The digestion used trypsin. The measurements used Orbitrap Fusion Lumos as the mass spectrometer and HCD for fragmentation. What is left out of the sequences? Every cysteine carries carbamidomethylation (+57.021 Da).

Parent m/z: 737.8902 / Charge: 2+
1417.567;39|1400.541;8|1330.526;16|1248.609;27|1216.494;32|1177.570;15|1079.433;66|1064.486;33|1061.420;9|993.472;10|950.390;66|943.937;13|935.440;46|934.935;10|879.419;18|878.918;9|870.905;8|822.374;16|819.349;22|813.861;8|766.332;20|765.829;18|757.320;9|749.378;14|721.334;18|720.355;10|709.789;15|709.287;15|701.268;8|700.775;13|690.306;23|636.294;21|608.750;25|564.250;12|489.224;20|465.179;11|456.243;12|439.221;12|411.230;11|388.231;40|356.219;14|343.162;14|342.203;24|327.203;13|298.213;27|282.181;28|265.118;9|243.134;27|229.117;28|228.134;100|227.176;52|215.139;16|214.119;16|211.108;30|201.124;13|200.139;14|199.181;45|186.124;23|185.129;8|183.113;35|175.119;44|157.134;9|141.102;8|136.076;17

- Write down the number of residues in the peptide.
  Number of residues: 13.

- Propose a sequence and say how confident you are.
  ILALEGEIFGPCR
Confidence: 0.99

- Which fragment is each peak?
  175.119 -> y(1); 199.181 -> a(2); 227.176 -> b(2); 298.213 -> b(3); 489.224 -> y(4); 636.294 -> y(5); 749.378 -> y(6); 935.440 -> y(8); 1064.486 -> y(9); 1177.570 -> y(10); 1248.609 -> y(11)

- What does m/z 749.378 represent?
  m/z 749.378 is identified as y(6), representing the last 6 residues (IFGPCR), charge 1+.

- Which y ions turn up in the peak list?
  y1, y4, y5, y6, y8, y9, y10 and y11.

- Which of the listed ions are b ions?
  b2 and b3.